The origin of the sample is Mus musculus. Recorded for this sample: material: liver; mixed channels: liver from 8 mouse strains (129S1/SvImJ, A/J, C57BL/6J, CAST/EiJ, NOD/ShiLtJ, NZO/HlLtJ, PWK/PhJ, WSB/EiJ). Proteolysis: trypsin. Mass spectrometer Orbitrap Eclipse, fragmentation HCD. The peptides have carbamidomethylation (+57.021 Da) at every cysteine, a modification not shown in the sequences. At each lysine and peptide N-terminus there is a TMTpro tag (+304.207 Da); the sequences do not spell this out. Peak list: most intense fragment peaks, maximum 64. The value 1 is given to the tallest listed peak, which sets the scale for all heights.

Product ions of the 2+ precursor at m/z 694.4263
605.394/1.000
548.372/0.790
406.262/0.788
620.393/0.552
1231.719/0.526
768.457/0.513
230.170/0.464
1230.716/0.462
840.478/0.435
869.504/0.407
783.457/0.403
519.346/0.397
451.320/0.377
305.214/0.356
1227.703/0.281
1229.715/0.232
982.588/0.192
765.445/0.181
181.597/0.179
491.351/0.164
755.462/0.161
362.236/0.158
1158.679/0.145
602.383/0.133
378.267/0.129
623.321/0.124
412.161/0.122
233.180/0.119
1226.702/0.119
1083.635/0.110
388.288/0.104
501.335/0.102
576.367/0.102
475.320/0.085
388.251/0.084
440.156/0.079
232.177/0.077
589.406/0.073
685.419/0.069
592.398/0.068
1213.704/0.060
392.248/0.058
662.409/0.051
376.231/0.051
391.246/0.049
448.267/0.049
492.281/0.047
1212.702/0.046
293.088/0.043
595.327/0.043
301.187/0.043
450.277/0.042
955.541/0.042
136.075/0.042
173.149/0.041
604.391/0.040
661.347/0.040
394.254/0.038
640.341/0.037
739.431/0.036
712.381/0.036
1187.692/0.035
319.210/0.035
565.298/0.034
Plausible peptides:
#1 TITYGPK | confident, 99%
Modifications: only the fixed ones
Calculated monoisotopic mass: 1386.8368 Da
Mass error: +0.9 ppm
Bond coverage: 6 of 6
From protein: Fatty acid-binding protein, liver (Fabp1, P12710)
Position in protein: 51-57
Peptide ends: one end was not made by the enzyme
Assignments: 451.320 = y1, 548.372 = y2, 605.394 = y3, 768.457 = y4, 869.504 = y5, 982.588 = y6, 406.262 = b1, 519.346 = b2, 620.393 = b3, 783.457 = b4, 840.478 = b5, 501.335 = b2-18, 602.383 = b3-18, 765.445 = b4-18, 378.267 = a1, 491.351 = a2, 592.398 = a3, 755.462 = a4, 685.419 = precursor-18^2+, 136.075 = immonium Y, 305.214 = whole tag